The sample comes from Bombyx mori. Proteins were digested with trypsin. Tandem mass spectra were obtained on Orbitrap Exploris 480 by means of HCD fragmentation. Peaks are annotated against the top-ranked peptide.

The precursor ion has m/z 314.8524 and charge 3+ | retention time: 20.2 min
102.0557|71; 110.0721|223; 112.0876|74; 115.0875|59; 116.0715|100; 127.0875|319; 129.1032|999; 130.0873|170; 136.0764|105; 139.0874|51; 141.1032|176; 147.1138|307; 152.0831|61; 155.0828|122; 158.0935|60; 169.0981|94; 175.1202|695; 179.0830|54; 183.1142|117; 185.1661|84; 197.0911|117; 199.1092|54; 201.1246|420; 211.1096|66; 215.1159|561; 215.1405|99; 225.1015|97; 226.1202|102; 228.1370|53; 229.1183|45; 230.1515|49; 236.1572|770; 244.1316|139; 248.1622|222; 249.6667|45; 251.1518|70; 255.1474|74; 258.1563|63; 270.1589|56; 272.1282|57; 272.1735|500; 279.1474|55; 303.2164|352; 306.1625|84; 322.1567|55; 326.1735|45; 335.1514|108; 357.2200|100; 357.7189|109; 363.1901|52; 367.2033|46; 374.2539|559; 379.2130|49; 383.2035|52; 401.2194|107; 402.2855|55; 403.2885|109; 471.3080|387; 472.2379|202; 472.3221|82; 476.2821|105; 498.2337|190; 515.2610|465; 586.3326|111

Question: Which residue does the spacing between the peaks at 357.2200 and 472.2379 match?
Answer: They sit 115.0179 apart, and that matches aspartate (D) (residue mass 115.0269).

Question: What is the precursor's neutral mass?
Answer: In daltons, 941.535, from (m/z − 1.00728) × 3.

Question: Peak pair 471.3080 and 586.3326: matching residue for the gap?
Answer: The difference is 115.0246, which corresponds to aspartate (D), residue mass 115.0269.

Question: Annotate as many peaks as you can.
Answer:
- 175.12: y_1
- 303.22: y_2
- 374.25: y_3
- 471.31: y_4
- 236.16: y_4^2+
- 586.33: y_5
- 357.72: y_6^2+
- 229.12: b_2
- 357.22: b_3
- 472.24: b_4
- 158.09: y_1-NH3
- 211.11: b_2-H2O
- 201.12: a_2
- 112.09: imm(R-NH3)

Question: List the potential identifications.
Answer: DLKDPAKR
P(correct): 0.99